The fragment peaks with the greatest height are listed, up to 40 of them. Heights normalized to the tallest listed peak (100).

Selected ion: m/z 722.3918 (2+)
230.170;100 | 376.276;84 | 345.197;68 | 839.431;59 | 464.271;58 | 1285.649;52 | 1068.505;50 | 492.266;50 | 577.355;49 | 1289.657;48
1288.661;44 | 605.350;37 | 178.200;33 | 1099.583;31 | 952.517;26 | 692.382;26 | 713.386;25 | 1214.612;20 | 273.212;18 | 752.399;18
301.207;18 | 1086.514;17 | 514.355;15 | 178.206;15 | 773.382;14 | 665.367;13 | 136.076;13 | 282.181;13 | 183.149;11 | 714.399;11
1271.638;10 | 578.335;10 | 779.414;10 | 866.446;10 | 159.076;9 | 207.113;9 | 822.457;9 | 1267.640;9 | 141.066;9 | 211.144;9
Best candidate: (+229.16)-DFLSSSSDK(+229.16) [99%]
PTMs: a TMT 6/10/11-plex tag on the N-terminus and a TMT 6/10/11-plex tag on K9 | Chemical formula: C57[13C]8H104N12[15N]2O22 | Calculated mass: 1442.7659 Da | Mass error: +2.2 ppm | Matched intensity: 64% | Backbone bonds with an ion: 7 of 8 | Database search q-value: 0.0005 | Taxon: Mus musculus | Measured neutral mass: 1442.769 Da | Peptide ends: one end was not made by the enzyme | Order taken from the database: S7-D8
Peak identities: 230.170 is tag ion; 345.197 is b1; 376.276 is y1; 464.271 is a2; 492.266 is b2; 577.355 is a3; 578.335 is y3; 605.350 is b3; 665.367 is y4; 692.382 is b4; 713.386 is prec-H2O++; 752.399 is y5; 779.414 is b5; 839.431 is y6; 866.446 is b6; 952.517 is y7; 1068.505 is b8; 1099.583 is y8

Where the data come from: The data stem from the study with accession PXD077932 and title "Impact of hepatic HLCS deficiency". The sample analysed here came from Mus musculus. Sample details: run type: fraction series; material: liver; genotype: Hlcs floxed; time: 24 h fasted; tmt mix: eGFP-injected control and iCre-injected Hlcs liver knockout; fraction: 4. Enzymatic digestion was performed using trypsin. The instrument in this experiment was Orbitrap Fusion Lumos; ions were fragmented by HCD.